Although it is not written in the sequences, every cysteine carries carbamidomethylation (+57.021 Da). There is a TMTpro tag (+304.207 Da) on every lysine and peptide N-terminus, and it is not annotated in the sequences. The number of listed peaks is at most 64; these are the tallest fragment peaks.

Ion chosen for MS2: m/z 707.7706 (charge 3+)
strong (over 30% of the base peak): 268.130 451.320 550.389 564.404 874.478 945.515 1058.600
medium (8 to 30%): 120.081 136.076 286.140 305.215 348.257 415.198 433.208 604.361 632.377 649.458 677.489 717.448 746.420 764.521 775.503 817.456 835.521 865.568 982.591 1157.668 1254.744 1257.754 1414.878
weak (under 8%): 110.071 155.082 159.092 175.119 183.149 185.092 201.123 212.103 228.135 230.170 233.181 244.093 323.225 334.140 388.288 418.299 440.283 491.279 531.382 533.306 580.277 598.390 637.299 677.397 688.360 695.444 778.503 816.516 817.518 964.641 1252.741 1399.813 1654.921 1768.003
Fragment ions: 945.515 [b7] | 451.320 [y1] | 874.478 [b6] | 1058.600 [b8] | 564.404 [y2] | 817.456 [b5] | 746.420 [b4] | 1157.668 [b9] | 865.568 [y5] | 764.521 [y4] | 632.377 [b3] | 305.215 [cleaved tag] | 677.489 [y3] | 964.641 [y6] | 533.306 [b2] | 201.123 [int. VT]
Candidate peptides:
1) PMVNAGAIVVTSLIK: firm
Calculated mass: 2120.2888 Da | Mass error: +0.5 ppm | Matched intensity: 52% | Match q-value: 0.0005 | Organism: Rattus norvegicus | Precursor neutral mass: 2120.290 Da | Specificity: one end was not made by the enzyme | Residues whose order the peaks leave open: P1-M2

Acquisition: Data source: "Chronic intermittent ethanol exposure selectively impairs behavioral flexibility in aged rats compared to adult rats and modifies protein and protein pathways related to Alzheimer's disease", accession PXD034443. The sample is from Rattus norvegicus. Sample conditions: material: hippocampus; time: aged (70 weeks old at start); tmt mix: ethanol gavage and water gavage rats; fraction: 4. The protease used was trypsin. Instrument: Q Exactive HF.